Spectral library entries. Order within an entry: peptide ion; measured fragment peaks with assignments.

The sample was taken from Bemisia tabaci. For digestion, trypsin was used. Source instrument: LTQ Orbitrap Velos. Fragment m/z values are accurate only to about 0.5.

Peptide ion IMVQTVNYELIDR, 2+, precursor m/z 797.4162
344.32 8 b3+
403.46 10
494.35 13
516.27 20 y4+
555.26 8 b5-H2O+
573.43 7 b5+
616.95 17
618.12 7
625.89 10 y10++
645.40 23 y5+
654.36 21 b6-H2O+
657.80 7
658.48 8
666.54 54
672.37 16 b6+
675.39 49 y11++
687.56 10
688.47 9
704.12 7
731.64 7
739.80 9
745.47 9
757.46 9
774.71 7
775.48 9
778.72 10
779.69 31
780.43 21
782.52 7
784.71 7
785.80 8
787.69 15
788.33 30 precursor-H2O++
789.03 16
808.41 20 y6+
822.63 28
823.40 7
922.40 100 y7+
923.47 30 y7+ isotope
930.48 7
943.66 9
944.33 16
949.44 7 b8+
1021.36 46 y8+
1022.36 17 y8+ isotope
1076.16 21
1077.15 11
1098.41 21
1099.41 29
1100.51 11
1122.45 73 y9+
1123.45 21 y9+ isotope
1178.48 22
1179.48 41
1180.47 38
1181.45 10
1232.41 11
1233.45 8
1246.43 12
1250.49 35 y10+
1251.43 10 y10+ isotope
1304.52 7 b11+
1349.52 20 y11+
1350.46 7 y11+ isotope
Assignment confidence: 0.99